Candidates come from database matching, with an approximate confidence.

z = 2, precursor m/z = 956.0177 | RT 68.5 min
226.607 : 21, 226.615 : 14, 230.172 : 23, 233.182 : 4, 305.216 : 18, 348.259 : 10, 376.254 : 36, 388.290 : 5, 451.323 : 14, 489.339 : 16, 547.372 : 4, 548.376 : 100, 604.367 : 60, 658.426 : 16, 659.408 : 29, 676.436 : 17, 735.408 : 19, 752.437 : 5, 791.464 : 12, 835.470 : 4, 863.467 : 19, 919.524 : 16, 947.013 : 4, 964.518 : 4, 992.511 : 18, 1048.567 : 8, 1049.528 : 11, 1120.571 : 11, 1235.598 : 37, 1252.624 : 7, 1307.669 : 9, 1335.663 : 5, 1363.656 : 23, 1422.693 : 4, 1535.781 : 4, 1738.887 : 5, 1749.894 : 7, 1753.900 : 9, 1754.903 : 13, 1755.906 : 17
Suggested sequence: [TMTpro]-ALDMQEGADQPK[TMTpro] (confidence 0.99)
Mods: a TMTpro tag on the N-terminus and a TMTpro tag on K12 | Calculated mass: 1910.0065 Da | Bond coverage: 11 of 11 | Source protein: 6-phosphofructo-2-kinase/fructose-2,6-bisphosphatase 2 (Pfkfb2, P70265) | Position in protein: 500-511 | Measured neutral mass: 1910.021 Da | Order not fixed by the main ion series: none
Labelled peaks: y2 548.376, b3 604.367, b9 1235.598, b1 376.254, y3-NH3 659.408, b10 1363.656, b5 863.467, b4 735.408, b6 992.511, intact tag 305.216, y3 676.436, b2 489.339, y3-H2O 658.426, y6 919.524, y1 451.323, y4 791.464, b8 1120.571, b7 1049.528, a1 348.259, y9 1307.669, y7 1048.567, a10 1335.663, a6 964.518, y11 1535.781, a5 835.470, y10 1422.693, precursor-H2O++ 947.013

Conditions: Sample: Mus musculus. The study examines how protein solubility changes in mouse neocortex during aging, profiling the insoluble proteome (insolubilome) as a readout of proteostasis. Neocortex tissue fractions from mice of different ages were labelled with 18-plex TMT, pooled and fractionated, so every run contains all conditions. Experimental condition: run type: fraction series; material: neocortex; fraction: basic pH fraction 54. Protein digestion was performed with trypsin. Recorded with HCD fragmentation (instrument: Orbitrap Exploris 480).